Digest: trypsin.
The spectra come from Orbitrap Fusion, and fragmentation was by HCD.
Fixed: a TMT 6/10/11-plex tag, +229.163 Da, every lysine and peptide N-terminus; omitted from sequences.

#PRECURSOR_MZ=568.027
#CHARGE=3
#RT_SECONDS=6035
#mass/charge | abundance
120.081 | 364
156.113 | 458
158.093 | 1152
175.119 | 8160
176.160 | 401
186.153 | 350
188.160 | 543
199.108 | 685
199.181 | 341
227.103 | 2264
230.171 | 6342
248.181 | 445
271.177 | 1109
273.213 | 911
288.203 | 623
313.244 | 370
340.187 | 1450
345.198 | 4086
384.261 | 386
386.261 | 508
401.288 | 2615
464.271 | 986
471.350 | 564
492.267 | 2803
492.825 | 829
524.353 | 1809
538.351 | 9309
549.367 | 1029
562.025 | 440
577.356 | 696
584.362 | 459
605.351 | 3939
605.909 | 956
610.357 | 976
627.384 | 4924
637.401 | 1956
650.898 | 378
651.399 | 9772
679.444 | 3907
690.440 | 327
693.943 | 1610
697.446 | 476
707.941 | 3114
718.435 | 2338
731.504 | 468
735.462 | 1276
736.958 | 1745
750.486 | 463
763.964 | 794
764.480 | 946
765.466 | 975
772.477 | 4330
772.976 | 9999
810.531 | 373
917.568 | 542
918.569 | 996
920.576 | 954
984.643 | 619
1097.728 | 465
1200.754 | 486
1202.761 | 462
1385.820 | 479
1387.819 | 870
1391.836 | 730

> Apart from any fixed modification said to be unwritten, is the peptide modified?
No modification to report.

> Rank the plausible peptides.
DFLLKPEILR
Estimated confidence: secure, 99%

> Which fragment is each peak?
120.08 = immonium F; 158.09 = y1-NH3; 175.12 = y1; 199.11 = internal-PE-CO; 227.10 = internal-PE; 230.17 = intact tag; 271.18 = y2-NH3; 288.20 = y2; 340.19 = internal-PEI; 345.20 = b1; 384.26 = y3-NH3; 401.29 = y3; 464.27 = a2; 471.35 = internal-LK; 492.27 = b2; 492.83 = y6++; 538.35 = b5++; 549.37 = y7++; 562.03 = parent-H2O+++; 577.36 = a3; 584.36 = internal-KPE; 605.35 = b3; 605.91 = y8++; 610.36 = y5-NH3; 627.38 = y5; 651.40 = b7++; 679.44 = y9++; 690.44 = a4; 697.45 = internal-LKPE; 707.94 = b8++; 718.44 = b4; 731.50 = internal-FLLK; 764.48 = b9++; 984.64 = y6; 1097.73 = y7

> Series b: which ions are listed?
b1, b2, b3, b4, b5, b7, b8 and b9.

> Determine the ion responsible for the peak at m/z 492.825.
The ion y6++ gives the peak at m/z 492.825; it corresponds to the last 6 residues (KPEILR), charge 2+.

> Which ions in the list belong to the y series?
y1, y2, y3, y5, y6, y7, y8 and y9.